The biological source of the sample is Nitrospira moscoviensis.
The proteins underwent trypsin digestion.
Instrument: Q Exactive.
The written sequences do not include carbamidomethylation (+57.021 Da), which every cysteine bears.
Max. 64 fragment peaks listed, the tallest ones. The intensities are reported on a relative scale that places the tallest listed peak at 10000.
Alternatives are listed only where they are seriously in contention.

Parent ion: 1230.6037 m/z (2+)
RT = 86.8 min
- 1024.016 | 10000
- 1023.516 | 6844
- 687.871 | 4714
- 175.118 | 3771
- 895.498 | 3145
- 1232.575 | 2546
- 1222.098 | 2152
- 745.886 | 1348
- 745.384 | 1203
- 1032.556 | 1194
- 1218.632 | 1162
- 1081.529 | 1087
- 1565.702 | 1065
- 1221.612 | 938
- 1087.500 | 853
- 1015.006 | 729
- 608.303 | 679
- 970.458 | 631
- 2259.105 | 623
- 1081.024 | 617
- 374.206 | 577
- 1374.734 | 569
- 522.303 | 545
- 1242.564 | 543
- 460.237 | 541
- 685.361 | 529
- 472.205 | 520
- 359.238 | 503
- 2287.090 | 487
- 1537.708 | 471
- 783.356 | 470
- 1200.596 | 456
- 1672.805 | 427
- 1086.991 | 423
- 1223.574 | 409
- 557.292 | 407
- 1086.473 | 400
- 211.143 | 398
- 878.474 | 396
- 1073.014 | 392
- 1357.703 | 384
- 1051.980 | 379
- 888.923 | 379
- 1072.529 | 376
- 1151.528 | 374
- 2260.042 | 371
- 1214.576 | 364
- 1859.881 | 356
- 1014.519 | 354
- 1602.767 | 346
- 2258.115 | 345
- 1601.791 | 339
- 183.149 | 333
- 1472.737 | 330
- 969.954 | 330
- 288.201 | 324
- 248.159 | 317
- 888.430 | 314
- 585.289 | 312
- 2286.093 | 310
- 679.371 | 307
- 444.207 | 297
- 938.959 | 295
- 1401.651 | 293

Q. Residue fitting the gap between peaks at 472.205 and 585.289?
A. Spacing 113.084 -> leucine or isoleucine (L/I), residue mass 113.084.

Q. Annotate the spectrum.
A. y1 +R at 175.118, y2 +I at 288.201, y3 +A at 359.238, y4 +Y at 522.303, y5 +Y at 685.361, y7 +PL at 895.498, y8 +H at 1032.556, y9 +W at 1218.632, y10 +R at 1374.734, y10^2+ at 687.871, y11^2+ +D at 745.384, y16^2+ at 1023.516, y17^2+ +D at 1081.024, b5 at 472.205, b6 +L at 585.289, b10 at 1086.473, b11 +R at 1242.564, b13 +WH at 1565.702, b13^2+ at 783.356, b15^2+ +PL at 888.430, b16^2+ +Y at 969.954, b19 +YAI at 2286.093, y7-NH3 at 878.474, y10-NH3 at 1357.703, y11-NH3 at 1472.737, y12-NH3 at 1601.791, y13-NH3 at 1672.805, y16-H2O^2+ at 1014.519, y16-NH3^2+ at 1015.006, a5 at 444.207, a6 at 557.292, a11 at 1214.576, a13 at 1537.708, precursor-NH3^2+ at 1222.098, PL-CO internal at 183.149, PL internal at 211.143, PLY internal at 374.206, PLYYA internal at 608.303, y11^2+ isotope at 745.886, b16^2+ isotope at 970.458, y16^2+ isotope at 1024.016, y17^2+ isotope at 1081.529, b19 isotope at 2287.090

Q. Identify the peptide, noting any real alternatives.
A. IGEDGLWAEDRWHPLYYAIR
Reliability: confident

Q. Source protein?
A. Putative Nitrite oxidoreductase, beta subunit (NITMOv2_4027, A0A0K2GHK9), residues 285 to 304; the same sequence is also encoded elsewhere (other genes: 4).

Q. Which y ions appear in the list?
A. y1, y2, y3, y4, y5, y7, y8, y9, y10, y11, y16 and y17.

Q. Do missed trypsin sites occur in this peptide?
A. 1, on the C-terminal side of R11.

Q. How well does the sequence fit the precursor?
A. The theoretical m/z is 1230.6084, which gives an error of -3.8 ppm.